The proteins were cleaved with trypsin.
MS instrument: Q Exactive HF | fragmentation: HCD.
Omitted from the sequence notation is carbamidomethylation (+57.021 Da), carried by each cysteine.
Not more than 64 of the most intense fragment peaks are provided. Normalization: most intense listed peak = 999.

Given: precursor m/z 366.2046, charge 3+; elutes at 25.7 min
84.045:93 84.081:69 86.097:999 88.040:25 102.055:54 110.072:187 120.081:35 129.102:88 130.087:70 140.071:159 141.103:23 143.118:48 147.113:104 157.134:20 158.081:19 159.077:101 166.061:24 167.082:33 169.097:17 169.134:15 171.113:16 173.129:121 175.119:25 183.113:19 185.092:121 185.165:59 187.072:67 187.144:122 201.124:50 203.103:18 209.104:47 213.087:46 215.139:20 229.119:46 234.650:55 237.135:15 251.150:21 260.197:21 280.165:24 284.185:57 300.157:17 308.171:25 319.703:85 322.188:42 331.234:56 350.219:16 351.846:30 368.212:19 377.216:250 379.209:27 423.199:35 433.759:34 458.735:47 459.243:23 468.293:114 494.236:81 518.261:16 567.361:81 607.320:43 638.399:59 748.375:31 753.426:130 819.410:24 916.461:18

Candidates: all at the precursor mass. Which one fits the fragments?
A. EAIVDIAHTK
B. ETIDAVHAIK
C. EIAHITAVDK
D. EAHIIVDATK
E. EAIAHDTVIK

Option B.

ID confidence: secure
Peak assignments:
y1 +K: 147.113
y2 +I: 260.197
y3 +A: 331.234
y4 +H: 468.293
y4 2+: 234.650
y5 +V: 567.361
y5 2+: 284.185
y6 +A: 638.399
y6 2+: 319.703
y7 +D: 753.426
y7 2+: 377.216
y8 2+ +I: 433.759
y1-H2O: 129.102
y1-NH3: 130.087
y7-H2O 2+: 368.212
b2-H2O: 213.087
a1: 102.055
a2: 203.103
AV-CO internal: 143.118
DA-CO internal: 159.077
AV internal: 171.113
DA internal: 187.072
TI-CO internal: 187.144
ID-CO internal: 201.124
HA internal: 209.104
TI internal: 215.139
ID internal: 229.119
VH internal: 237.135
IDA internal: 300.157
AVH internal: 308.171
HAI internal: 322.188
AVHA internal: 379.209
DAVH internal: 423.199
Imm-E-H2O: 84.045
Imm-K-NH3: 84.081
Imm-L/I: 86.097
Imm-D: 88.040
Imm-H: 110.072